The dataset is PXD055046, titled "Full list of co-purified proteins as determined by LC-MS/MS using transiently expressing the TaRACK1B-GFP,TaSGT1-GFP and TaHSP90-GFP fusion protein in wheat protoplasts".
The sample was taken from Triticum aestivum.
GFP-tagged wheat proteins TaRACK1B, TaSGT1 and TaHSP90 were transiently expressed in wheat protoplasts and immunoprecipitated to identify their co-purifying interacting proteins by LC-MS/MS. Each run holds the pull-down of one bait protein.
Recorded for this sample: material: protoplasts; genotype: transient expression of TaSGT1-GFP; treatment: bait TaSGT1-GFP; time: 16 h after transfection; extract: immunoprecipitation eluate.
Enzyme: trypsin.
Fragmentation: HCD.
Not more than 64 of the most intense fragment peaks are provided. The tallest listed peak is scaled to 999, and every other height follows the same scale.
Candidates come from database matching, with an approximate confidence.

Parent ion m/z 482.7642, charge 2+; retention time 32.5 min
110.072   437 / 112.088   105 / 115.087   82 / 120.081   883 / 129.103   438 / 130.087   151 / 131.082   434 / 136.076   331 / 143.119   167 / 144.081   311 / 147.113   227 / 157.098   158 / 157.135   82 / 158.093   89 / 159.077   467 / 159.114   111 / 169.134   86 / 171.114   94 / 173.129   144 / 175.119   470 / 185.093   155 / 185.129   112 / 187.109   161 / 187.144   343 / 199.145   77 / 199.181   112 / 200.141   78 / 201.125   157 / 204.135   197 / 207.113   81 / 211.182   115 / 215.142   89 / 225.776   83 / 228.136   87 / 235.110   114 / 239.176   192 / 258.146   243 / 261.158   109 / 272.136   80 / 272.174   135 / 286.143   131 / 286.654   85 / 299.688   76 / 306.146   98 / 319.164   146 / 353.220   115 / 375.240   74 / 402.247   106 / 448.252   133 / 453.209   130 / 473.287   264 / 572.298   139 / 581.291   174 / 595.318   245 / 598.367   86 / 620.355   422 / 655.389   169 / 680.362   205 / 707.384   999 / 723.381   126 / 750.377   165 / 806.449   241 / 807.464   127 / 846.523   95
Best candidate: SAVSFALNR (very strong)
Calculated mass: 963.5138 Da; Precursor mass error: +0.1 ppm; Order taken from the database: S1-A2, L7-N8
Peak labels: 175.119 (y1), 402.247 (y3), 473.287 (y4), 620.355 (y5), 707.384 (y6), 806.449 (y7), 159.077 (b2), 258.146 (b3), 158.093 (y1-NH3), 272.136 (y2-NH3), 131.082 (a2), 306.146 (int(SFA)), 112.088 (Imm-R-NH3), 120.081 (Imm-F)